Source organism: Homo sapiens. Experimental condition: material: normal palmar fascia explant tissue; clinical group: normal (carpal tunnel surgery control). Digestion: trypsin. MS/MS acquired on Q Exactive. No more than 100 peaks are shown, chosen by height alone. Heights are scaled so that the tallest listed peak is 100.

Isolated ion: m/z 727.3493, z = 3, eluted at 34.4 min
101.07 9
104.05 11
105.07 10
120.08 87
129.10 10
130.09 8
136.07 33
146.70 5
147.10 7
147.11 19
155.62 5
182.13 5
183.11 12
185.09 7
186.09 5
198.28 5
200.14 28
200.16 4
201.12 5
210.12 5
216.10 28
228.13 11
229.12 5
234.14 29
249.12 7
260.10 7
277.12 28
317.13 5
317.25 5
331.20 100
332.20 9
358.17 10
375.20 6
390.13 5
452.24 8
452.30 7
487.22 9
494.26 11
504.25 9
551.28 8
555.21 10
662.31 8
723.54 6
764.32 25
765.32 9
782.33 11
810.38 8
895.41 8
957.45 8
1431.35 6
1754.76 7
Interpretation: QVFEYDLISQFMQGYPSK (prob. 99%)
Molecular formula: C101H146N22O30S | Calculated mass: 2179.0296 Da | Intensity explained: 87% | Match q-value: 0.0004 | Neutral mass: 2179.026 Da | Order not shown by the fragments: Q1-V2, Y5-D6, I8-Q10, M12-Q13
Annotation: 101.07 a1, 104.05 immonium M, 120.08 immonium F, 129.10 y1-18, 130.09 y1-17, 136.07 immonium Y, 147.11 y1, 183.11 int. IS-18, 185.09 int. PS, 186.09 int. QG, 200.14 a2, 201.12 int. IS, 210.12 b2-18, 216.10 int. SQ, 228.13 b2, 229.12 int. DL, 234.14 y2, 249.12 int. FE-28, 260.10 int. MQ, 277.12 int. FE, 331.20 y3, 332.20 y3 iso1, 358.17 b3-17, 375.20 b3, 487.22 b4-17, 494.26 y4, 504.25 b4, 551.28 y5, 555.21 int. FEYD, 662.31 y6-17, 764.32 b6-18, 765.32 b6-18 iso1, 782.33 b6, 810.38 y7, 895.41 b7, 957.45 y8